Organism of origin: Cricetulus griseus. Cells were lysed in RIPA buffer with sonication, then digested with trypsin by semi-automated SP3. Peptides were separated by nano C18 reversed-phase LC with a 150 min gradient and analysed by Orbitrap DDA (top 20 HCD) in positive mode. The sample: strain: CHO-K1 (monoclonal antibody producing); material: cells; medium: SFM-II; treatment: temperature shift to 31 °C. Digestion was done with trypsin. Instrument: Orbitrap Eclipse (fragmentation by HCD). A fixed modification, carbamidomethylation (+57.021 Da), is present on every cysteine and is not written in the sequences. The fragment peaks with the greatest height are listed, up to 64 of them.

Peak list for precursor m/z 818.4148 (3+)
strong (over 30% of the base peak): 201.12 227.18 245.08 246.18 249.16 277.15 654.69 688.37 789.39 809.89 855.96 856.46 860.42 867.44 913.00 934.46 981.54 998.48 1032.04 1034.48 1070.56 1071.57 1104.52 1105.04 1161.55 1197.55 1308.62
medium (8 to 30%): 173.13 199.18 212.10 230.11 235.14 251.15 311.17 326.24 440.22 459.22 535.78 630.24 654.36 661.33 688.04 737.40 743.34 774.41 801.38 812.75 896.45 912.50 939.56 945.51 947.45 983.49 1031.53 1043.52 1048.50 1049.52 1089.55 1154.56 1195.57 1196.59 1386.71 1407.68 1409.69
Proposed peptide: DEFTHLYTLIVRPDNTYEVK
Conf.: likely
Neutral mass: 2452.223 Da
Annotated peaks: b(2) (245.08), y(2) (246.18), b(5) (630.24), y(17)+++ (688.04), y(17)+++ 13C (688.37), b(6) (743.34), y(13)++ (774.41), p-NH3+++ (812.75), y(14)++ (855.96), y(14)++ 13C (856.46), y(15)++ (912.50), y(15)++ 13C (913.00), y(8)-H2O (947.45), y(17)++ (1031.53), y(17)++ 13C (1032.04), b(18)++ (1104.52)